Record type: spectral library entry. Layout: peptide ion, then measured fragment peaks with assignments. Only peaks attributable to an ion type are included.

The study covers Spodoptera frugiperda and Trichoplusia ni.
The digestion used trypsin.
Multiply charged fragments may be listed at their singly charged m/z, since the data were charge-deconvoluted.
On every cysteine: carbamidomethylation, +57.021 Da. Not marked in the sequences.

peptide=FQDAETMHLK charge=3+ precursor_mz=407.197
110.072/23 (immonium H)
120.081/100 (immonium F)
129.102/12 (y1-H2O)
130.086/8 (y1-NH3)
147.113/11 (y1)
159.076/15 (int(DA-CO))
173.092/3 (int(AE-CO))
187.071/6 (int(DA))
201.087/3 (int(AE))
223.155/6 (int(HL-CO))
251.150/13 (int(HL))
259.107/3 (b2-NH3)
260.197/7 (y2)
269.106/7 (int(MH))
276.134/4 (b2)
370.153/8 (int(TMH))
382.190/3 (int(MHL))
391.161/3 (b3)
397.255/9 (y3)
528.298/5 (y4)
629.344/9 (y5)
740.376/8 (y6-H2O)
758.386/5 (y6)
Conf.: 0.99

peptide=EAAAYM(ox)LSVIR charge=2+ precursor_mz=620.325
136.076/100 (immonium Y)
173.092/17 (a2)
175.119/65 (y1)
201.087/20 (b2)
254.114/16 (b3-H2O)
474.303/18 (y4)
587.388/26 (y5)
670.426/19 (y6-CH4SO)
734.424/16 (y6)
833.490/33 (y7-CH4SO)
897.484/20 (y7)
904.530/18 (y8-CH4SO)
Conf.: 0.99

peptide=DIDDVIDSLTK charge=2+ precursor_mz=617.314
129.102/4 (y1-H2O)
130.086/2 (y1-NH3)
147.113/4 (y1)
201.123/100 (a2)
203.066/2 (int(DS))
215.103/2 (int(DV))
229.118/18 (b2)
230.150/2 (y2-H2O)
231.061/3 (int(DD))
248.160/9 (y2)
316.150/4 (a3)
328.189/2 (int(DVI))
330.129/9 (int(DDV))
344.146/3 (b3)
361.244/3 (y3)
443.215/3 (int(IDDV))
448.276/11 (y4)
459.172/4 (b4)
530.244/2 (a5)
558.240/2 (b5)
563.302/8 (y5)
676.387/13 (y6)
775.456/5 (y7)
890.480/5 (y8)
1005.509/15 (y9)
Conf.: 0.99